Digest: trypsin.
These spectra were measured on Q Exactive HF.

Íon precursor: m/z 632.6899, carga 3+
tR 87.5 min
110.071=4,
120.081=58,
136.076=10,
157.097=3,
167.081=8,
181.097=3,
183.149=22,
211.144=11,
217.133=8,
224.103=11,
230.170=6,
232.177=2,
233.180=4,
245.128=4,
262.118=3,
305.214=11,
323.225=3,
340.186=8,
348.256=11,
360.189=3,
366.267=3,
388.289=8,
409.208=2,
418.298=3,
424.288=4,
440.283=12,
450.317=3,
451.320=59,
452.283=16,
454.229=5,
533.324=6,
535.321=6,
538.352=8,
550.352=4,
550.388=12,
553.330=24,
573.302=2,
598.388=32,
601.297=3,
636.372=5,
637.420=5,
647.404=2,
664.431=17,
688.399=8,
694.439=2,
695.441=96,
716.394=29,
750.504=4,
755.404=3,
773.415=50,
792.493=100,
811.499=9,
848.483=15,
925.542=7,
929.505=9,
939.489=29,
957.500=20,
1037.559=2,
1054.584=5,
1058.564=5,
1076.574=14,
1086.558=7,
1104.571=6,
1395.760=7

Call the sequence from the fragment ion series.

The precursor ion at m/z 632.6899 carries charge 3+, so its neutral mass is 1895.048 Da.

y ions: C-terminus first, starting mass water plus a proton (19.018):
y1 451.320: +432.302 = K(+304.21)
y2 598.388: +147.068 = F
y3 695.441: +97.053 = P
y4 792.493: +97.052 = P
Whole peptide (MH+) minus the last y ion: 1103.56 = unidentified residues

Start at 1.007 (a proton) and follow the b series from the N-terminus:
b1 452.283: +451.276 = F with the terminal +304.21
b2 553.330: +101.047 = T
b3 716.394: +163.064 = Y
b4 773.415: +57.021 = G
b6 957.500: +184.085 = a gap consistent with P + S
b7 1104.571: +147.071 = F

Partial sequence: [TMTpro]-FTYG[gap 184.085]FPPFK[TMTpro].

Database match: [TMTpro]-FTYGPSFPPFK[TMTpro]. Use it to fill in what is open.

184.085 Da is PS, whose residues add up to 184.085.
Whole peptide: calculated 1895.048 Da, measured 1895.048.

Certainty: confident
Fragment ions: y4 792.493; y3 695.441; y1 451.320; Imm-F 120.081; b4 773.415; y2 598.388; b3 716.394; b6-H2O 939.489; b2 553.330; b6 957.500; b1 452.283; a7 1076.574; tag ion 305.214; Imm-Y 136.076; a6 929.505; a3 688.399; int(FP-CO) 217.133; b7-H2O 1086.558; b7 1104.571; b2-H2O 535.321; a1 424.288; int(FP) 245.128; b4-H2O 755.404